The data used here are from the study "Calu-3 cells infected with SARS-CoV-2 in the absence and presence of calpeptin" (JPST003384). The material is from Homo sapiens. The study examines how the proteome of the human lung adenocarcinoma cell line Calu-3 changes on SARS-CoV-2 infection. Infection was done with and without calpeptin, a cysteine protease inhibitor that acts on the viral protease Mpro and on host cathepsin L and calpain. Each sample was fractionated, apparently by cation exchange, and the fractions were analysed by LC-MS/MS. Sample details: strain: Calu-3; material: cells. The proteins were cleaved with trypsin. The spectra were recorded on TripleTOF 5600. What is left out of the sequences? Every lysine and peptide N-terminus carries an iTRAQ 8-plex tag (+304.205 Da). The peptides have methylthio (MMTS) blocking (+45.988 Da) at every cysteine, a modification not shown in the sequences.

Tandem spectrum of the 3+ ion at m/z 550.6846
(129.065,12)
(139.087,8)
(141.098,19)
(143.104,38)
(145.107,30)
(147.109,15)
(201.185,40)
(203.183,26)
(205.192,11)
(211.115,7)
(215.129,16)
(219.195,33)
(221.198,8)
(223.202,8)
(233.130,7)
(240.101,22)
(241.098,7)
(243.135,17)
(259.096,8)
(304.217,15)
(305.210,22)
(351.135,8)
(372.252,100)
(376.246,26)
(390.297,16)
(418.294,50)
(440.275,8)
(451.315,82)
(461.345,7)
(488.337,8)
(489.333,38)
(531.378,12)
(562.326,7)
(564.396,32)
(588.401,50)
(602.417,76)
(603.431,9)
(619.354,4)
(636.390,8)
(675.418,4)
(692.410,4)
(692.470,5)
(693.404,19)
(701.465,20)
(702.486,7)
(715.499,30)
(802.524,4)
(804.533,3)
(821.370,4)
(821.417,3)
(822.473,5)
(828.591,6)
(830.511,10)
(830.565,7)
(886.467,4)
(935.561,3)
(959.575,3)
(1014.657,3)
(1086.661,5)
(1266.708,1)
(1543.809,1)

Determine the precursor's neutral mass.
M = (m/z − 1.00728) × 3 = 1649.032 Da.

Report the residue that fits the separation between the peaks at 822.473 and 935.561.
Observed difference: 113.088. Matching residue: leucine or isoleucine (L/I). Residue mass: 113.084.

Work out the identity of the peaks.
305.210 is whole tag; 376.246 is b1; 451.315 is y1; 461.345 is a2; 489.333 is b2; 602.417 is b3; 636.390 is y3; 715.499 is b4; 822.473 is y5; 828.591 is b5; 935.561 is y6; 1014.657 is b7

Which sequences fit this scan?
ALLILEGGQK
Assignment confidence: very strong

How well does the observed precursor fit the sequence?
m/z (calc) = 550.6852; error = -1.1 ppm.

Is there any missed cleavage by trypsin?
Zero missed sites.

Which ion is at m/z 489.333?
The ion observed at m/z 489.333 is b2. It represents the first 2 residues (AL), charge 1+.